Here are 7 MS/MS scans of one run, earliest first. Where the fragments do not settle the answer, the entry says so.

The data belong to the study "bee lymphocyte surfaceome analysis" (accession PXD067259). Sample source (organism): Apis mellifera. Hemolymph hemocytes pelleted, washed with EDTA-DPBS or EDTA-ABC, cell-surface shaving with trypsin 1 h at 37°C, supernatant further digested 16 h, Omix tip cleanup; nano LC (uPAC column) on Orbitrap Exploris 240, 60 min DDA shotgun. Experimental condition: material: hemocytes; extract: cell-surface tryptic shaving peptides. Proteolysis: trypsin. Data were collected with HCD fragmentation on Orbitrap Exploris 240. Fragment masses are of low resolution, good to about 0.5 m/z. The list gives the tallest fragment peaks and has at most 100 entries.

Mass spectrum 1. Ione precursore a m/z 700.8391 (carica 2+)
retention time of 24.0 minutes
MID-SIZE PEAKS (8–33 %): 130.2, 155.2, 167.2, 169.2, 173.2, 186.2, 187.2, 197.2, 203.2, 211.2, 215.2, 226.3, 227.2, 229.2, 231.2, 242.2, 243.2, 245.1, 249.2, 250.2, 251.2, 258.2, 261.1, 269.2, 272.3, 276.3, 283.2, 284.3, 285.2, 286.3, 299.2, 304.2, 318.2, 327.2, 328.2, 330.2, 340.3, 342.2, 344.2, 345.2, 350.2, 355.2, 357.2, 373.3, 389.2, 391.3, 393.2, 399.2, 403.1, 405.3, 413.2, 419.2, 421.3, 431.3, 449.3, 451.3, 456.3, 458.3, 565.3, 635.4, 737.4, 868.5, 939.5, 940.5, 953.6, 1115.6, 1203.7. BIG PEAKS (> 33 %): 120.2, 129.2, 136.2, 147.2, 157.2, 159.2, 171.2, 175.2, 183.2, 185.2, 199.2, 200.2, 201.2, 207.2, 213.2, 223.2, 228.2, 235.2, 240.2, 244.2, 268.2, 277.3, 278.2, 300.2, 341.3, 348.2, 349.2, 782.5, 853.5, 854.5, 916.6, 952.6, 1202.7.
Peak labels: F immonium at 120.2 | Y immonium at 136.2 | y1-H2O at 157.2 | a2 at 171.2 | y1 at 175.2 | b2 at 199.2 | a3 at 258.2 | b3-H2O at 268.2 | b3 at 286.3 | y2 at 304.2 | y3 at 405.3 | a4 at 421.3 | b4-H2O at 431.3 | b4 at 449.3 | y5 at 635.4 | y6 at 782.5 | y7 at 853.5 | y7 isotope at 854.5 | y8 at 952.6 | y8 isotope at 953.6 | y9 at 1115.6 | y10 at 1202.7 | y10 isotope at 1203.7
Match: TPSYVAFTETER - 99%
Molecular formula: C62H93N15O22
Calculated monoisotopic mass: 1399.6620 Da
Specificity: one end was not made by the enzyme
Stretches of unproven order: T1-P2, T8-E9

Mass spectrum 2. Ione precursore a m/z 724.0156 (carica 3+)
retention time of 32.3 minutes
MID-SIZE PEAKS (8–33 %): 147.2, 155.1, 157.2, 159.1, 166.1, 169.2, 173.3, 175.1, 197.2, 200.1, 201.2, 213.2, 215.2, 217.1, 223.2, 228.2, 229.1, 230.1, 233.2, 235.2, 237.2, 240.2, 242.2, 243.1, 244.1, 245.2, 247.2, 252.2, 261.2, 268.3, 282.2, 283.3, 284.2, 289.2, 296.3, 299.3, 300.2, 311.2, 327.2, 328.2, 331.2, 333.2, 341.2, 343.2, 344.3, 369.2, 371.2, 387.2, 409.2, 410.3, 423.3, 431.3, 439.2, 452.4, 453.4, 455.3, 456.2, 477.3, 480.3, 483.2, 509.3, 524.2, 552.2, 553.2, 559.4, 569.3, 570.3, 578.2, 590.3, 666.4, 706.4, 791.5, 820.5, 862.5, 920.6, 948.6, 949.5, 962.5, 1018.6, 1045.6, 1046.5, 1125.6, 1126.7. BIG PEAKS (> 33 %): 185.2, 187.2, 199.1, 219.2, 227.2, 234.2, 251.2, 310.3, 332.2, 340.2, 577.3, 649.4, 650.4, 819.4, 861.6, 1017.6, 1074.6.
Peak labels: y1 at 147.2 | a2 at 223.2 | b2-H2O at 233.2 | b2 at 251.2 | y2 at 310.3 | y3 at 423.3 | b4 at 477.3 | b5 at 590.3 | y5 at 649.4 | y5 isotope at 650.4 | b7 at 819.4 | b7 isotope at 820.5 | y7 at 861.6 | y7 isotope at 862.5 | y8 at 962.5 | b9 at 1045.6 | b9 isotope at 1046.5 | y9 at 1125.6 | y9 isotope at 1126.7
Match: IHPEIDNPEYTPDPELYK - 99%
Molecular formula: C99H144N22O33
Calculated monoisotopic mass: 2169.0266 Da
Specificity: one end was not made by the enzyme
Stretches of unproven order: I1-H2, P3-E4, D6-N7, P8-E9, P12-D13, P14-E15

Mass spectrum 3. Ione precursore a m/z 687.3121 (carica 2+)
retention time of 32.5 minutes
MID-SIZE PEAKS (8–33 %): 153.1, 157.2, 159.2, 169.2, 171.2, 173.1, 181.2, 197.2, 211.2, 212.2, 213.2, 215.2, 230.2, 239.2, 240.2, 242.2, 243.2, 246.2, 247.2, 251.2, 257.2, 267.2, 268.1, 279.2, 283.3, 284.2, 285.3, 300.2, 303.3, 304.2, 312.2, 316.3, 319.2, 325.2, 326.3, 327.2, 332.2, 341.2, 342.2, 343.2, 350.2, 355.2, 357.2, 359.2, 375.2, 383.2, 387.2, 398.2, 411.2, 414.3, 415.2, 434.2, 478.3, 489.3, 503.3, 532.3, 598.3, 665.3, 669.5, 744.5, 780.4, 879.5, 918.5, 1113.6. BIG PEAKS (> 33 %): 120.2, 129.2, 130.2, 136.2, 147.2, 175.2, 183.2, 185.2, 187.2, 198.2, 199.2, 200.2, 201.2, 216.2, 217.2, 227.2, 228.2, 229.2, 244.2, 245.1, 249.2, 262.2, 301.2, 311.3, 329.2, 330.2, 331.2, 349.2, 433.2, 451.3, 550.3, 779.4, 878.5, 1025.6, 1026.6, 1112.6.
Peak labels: F immonium at 120.2 | y1-H2O at 157.2 | y1 at 175.2 | b2-NH3 at 245.1 | b2 at 262.2 | y2 at 304.2 | b3-H2O at 331.2 | b3 at 349.2 | y3 at 451.3 | b4-H2O at 478.3 | y4-H2O at 532.3 | y4 at 550.3 | y5 at 665.3 | y6 at 779.4 | y6 isotope at 780.4 | y7 at 878.5 | y7 isotope at 879.5 | y8 at 1025.6 | y8 isotope at 1026.6 | y9 at 1112.6 | y9 isotope at 1113.6
Match: M(ox)NSFVNDVFER - 99%
Molecular formula: C59H88N16O20S
Calculated monoisotopic mass: 1372.6082 Da
Specificity: one end was not made by the enzyme
Stretches of unproven order: M1-N2

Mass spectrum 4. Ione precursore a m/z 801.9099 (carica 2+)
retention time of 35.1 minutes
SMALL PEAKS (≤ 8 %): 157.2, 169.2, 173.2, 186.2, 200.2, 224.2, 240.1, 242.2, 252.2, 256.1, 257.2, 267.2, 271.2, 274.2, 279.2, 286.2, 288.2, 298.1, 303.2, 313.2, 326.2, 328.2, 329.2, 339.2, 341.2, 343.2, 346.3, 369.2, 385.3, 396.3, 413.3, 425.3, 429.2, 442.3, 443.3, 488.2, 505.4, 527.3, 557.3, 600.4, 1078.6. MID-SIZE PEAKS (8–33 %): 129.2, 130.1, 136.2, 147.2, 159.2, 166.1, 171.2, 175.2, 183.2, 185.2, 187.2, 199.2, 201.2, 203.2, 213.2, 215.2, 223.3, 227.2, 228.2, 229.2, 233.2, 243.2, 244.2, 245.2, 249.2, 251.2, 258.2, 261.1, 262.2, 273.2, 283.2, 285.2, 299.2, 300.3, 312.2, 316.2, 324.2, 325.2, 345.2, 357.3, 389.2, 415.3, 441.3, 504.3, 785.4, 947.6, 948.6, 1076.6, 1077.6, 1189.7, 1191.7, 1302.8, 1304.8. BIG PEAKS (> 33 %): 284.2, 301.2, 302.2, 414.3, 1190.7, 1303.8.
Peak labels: y1-H2O at 157.2 | y1 at 175.2 | a2 at 273.2 | b2-H2O at 283.2 | b2 at 301.2 | b3-H2O at 396.3 | b3 at 414.3 | y4 at 504.3 | b4 at 527.3 | y8 at 947.6 | y9 at 1076.6 | y10 at 1189.7 | y11 at 1302.8
Match: YHLLESVQESLER - 99%
Molecular formula: C70H111N19O24
Calculated monoisotopic mass: 1601.8049 Da
Specificity: one end was not made by the enzyme
Stretches of unproven order: Y1-H2, S6-E9, S10-E12

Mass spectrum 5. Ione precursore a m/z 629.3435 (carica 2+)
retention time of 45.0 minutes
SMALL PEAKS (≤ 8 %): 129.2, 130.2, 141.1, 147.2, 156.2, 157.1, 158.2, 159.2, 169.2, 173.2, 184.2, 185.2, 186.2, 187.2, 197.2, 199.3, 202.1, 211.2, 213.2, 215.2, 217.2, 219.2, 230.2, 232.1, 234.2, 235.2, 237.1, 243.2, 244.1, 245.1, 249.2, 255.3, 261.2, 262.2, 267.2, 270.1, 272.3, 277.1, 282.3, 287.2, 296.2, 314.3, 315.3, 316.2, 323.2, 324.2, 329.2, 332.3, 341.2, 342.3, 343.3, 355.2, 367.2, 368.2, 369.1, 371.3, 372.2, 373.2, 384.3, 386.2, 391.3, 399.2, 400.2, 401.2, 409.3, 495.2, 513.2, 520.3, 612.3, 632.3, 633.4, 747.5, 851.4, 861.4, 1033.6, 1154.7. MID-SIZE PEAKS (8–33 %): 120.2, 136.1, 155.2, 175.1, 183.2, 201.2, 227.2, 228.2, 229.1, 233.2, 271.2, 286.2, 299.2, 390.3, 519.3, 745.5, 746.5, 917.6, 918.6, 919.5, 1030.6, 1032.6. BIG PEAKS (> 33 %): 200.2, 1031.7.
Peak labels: y1-H2O at 157.1 | y1 at 175.1 | a2 at 200.2 | b2-NH3 at 211.2 | b2 at 228.2 | y2 at 232.1 | y3-H2O at 315.3 | b3-H2O at 323.2 | b3-NH3 at 324.2 | b3 at 341.2 | y4 at 390.3 | b5-H2O at 495.2 | b5 at 513.2 | y5 at 519.3 | y6 at 632.3 | y7 at 745.5 | b8-NH3 at 851.4 | y9 at 917.6 | y10 at 1030.6
Match: NILGDLIEGTGR - 99%
Molecular formula: C53H92N16O19
Calculated monoisotopic mass: 1256.6725 Da
Specificity: one end was not made by the enzyme
Stretches of unproven order: N1-I2, G4-D5, G9-T10

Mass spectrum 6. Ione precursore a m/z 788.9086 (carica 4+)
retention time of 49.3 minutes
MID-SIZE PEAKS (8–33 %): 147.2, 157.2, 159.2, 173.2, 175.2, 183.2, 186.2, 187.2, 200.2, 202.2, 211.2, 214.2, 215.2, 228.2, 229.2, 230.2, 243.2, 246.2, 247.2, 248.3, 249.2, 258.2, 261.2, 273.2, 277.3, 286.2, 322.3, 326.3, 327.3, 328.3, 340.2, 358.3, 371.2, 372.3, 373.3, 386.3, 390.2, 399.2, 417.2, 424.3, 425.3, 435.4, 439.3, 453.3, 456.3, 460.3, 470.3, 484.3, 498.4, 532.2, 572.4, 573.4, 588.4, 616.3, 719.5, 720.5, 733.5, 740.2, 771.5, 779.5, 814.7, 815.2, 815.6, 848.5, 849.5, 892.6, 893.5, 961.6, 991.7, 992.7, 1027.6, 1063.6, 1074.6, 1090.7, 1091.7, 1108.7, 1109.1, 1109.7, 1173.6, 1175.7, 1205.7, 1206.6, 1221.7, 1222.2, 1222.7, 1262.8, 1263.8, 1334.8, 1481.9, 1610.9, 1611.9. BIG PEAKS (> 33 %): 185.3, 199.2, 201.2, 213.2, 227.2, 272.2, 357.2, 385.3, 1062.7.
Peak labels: b2 at 157.2 | y1 at 175.2 | b3 at 272.2 | y2 at 322.3 | a4 at 357.2 | b4 at 385.3 | b4 isotope at 386.3 | y3 at 435.4 | a5 at 456.3 | b5 at 484.3 | y4 at 572.4 | y5 at 719.5 | y5 isotope at 720.5 | b15²⁺ at 771.5 | y6 at 848.5 | y6 isotope at 849.5 | y8 at 1090.7 | y18²⁺ at 1108.7 | y9 at 1205.7 | y9 isotope at 1206.6 | y20²⁺ at 1221.7 | y10 or y22²⁺ at 1334.8 | y11 at 1481.9 | y12 at 1610.9 | y12 isotope at 1611.9
Match: VGDIVLLPEYGGTKVEFEDNKEFHLFR via the M+1 peak - 98%
Molecular formula: C146H219N35O43
Calculated monoisotopic mass: 3150.6026 Da
Stretches of unproven order: V1-G2, P8-E9, Y10-V15, F17-E18, N20-K21

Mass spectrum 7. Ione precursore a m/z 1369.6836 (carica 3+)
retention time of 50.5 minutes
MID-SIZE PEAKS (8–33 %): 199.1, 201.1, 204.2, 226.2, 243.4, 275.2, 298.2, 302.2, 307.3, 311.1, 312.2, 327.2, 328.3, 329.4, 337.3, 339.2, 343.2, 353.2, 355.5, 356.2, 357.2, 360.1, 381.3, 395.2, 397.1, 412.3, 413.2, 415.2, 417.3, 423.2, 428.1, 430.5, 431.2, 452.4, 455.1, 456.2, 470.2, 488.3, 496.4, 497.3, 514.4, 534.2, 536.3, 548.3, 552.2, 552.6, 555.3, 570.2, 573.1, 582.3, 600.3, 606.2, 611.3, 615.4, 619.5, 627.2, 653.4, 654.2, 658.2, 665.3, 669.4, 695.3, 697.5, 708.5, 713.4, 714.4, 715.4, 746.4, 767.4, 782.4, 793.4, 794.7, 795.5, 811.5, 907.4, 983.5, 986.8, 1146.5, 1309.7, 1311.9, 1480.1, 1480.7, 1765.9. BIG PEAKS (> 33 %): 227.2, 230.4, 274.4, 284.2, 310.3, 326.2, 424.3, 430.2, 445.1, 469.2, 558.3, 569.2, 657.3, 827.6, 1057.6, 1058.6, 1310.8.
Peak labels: a2 at 199.1 | b2 at 227.2 | b3 at 284.2 | y2 at 310.3 | b4-NH3 at 381.3 | y3 at 423.2 | b5 at 469.2 | b5 isotope at 470.2 | y4-H2O at 534.2 | b6-H2O at 548.3 | y4 at 552.2 | b7 at 695.3 | y5 at 715.4 | y25³⁺ at 986.8 | y10 at 1310.8 | y10 isotope at 1311.9 | y12 at 1480.7 | y15 at 1765.9
Match: LLGNAPEVENIWDYTPSSLELGEVAVHDPVFYQ(deam)LYK - 45%; or LLGNAPEVENIWDYTPSSLELGEVAVHDPVFYQLYK via the M+1 peak - 5%; or LLGNAPEVEN(deam)IWDYTPSSLELGEVAVHDPVFYQLYK - 5%